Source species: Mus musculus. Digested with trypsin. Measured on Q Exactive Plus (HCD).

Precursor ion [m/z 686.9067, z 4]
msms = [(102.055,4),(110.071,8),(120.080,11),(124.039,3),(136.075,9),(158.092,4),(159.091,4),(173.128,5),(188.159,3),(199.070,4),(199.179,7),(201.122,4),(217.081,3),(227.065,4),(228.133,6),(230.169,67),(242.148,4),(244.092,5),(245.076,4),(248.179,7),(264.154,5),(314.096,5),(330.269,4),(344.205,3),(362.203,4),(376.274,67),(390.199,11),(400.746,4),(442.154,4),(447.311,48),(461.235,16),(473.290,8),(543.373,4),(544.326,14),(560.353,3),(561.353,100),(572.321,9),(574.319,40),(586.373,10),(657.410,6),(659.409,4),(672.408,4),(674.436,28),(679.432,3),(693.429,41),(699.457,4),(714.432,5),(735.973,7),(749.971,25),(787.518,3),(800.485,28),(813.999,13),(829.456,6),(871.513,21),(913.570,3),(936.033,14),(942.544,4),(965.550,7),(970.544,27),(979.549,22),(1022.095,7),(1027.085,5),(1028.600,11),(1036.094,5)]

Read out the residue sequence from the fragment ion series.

Neutral mass 2743.598 Da (precursor m/z 686.9067, 4+).

y series, C-terminal end first, starting from the mass of water plus a proton (19.018):
y1 376.274: +357.256 = K(+229.16)
y2 447.311: +71.037 = A
y3 561.353: +114.042 = N
y4 674.436: +113.083 = L/I
y5 787.518: +113.082 = L/I
Gap from the last y ion to MH+: 1957.09 = residues not identified by this step

b ladder (N-terminus first), start = proton (1.007):
b1 390.199: +389.192 = C(+57.02) with the terminal +229.16
b2 461.235: +71.036 = A
b3 574.319: +113.084 = L/I
b5 800.485: +226.166 = maybe L/I + L/I
b6 913.570: +113.085 = L/I
b7 1028.600: +115.030 = D

Given the precursor mass, the b ion at 1028.600 and the y ion at 787.518 break bonds that are 929.49 apart: residues not identified by this step

What the steps support is [TMT6plex]-C[Carbamidomethyl]AL[gap 226.166]LD[gap 929.49]LLNAK[TMT6plex]; they leave the rest open. Leu and Ile weigh the same, so both are written L.

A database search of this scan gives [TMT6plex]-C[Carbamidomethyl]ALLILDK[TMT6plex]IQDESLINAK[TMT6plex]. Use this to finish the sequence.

Gap 226.166 -> LI (226.168)
Gap 929.49 -> K[TMT6plex]IQDES (929.502)
Its calculated mass is 2743.613 Da, and the precursor gives 2743.598.

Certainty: almost certain, 99%
Peak labels: 102.055 is imm. E, 173.128 is int. SL-CO, 199.070 is int. ES-H2O, 201.122 is int. SL, 217.081 is int. ES, 227.065 is int. DE-H2O, 228.133 is int. IN, 230.169 is cleaved tag, 242.148 is int. IQ, 244.092 is int. QD, 245.076 is int. DE, 362.203 is a1, 376.274 is y1, 390.199 is b1, 447.311 is y2, 461.235 is b2, 473.290 is int. DK[TMT6plex], 544.326 is y3-NH3, 561.353 is y3, 574.319 is b3, 586.373 is int. LDK[TMT6plex], 657.410 is y4-NH3, 674.436 is y4, 693.429 is b8++, 699.457 is int. ILDK[TMT6plex], 714.432 is int. DK[TMT6plex]IQ, 749.971 is b9++, 787.518 is y5, 800.485 is b5, 813.999 is b10++, 871.513 is b11++, 913.570 is b6, 936.033 is b12++, 970.544 is b13-H2O++, 979.549 is b13++, 1027.085 is b14-H2O++, 1028.600 is b7, 1036.094 is b14++